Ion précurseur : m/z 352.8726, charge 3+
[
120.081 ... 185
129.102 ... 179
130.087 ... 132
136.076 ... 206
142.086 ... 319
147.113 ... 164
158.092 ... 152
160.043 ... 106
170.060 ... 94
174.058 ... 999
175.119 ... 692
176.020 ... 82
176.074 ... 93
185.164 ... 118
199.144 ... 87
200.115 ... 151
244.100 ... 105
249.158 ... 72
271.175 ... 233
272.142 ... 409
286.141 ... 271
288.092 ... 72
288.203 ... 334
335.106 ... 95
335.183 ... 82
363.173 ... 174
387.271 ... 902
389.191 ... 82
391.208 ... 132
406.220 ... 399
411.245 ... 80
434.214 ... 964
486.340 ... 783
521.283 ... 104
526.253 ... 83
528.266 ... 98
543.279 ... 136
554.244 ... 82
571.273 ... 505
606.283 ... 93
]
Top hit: (carb)-RYAHVVLR [good]
Modifications: carbamylation on the N-terminus
Chemical formula: C47H77N17O11
Calculated monoisotopic mass: 1055.5988 Da
Precursor error: -2.7 ppm
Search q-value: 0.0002
Labelled peaks: [(136.076, "Imm-Y"), (158.092, "y1-NH3"), (175.119, "y1"), (199.144, "int. VV"), (200.115, "b1"), (271.175, "y2-NH3"), (286.141, "b4 2+"), (288.203, "y2"), (335.183, "a2"), (387.271, "y3"), (406.220, "a3"), (434.214, "b3"), (486.340, "y4"), (543.279, "a4"), (554.244, "b4-NH3"), (571.273, "b4")]

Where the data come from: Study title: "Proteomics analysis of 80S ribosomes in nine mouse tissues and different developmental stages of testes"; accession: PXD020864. Species of origin: Mus musculus. Sample conditions: material: kidney; time: adult; extract: 80S ribosome (monosome) proteins. Peptides were generated by digestion with trypsin. Run on Orbitrap Fusion Lumos, fragmented with HCD.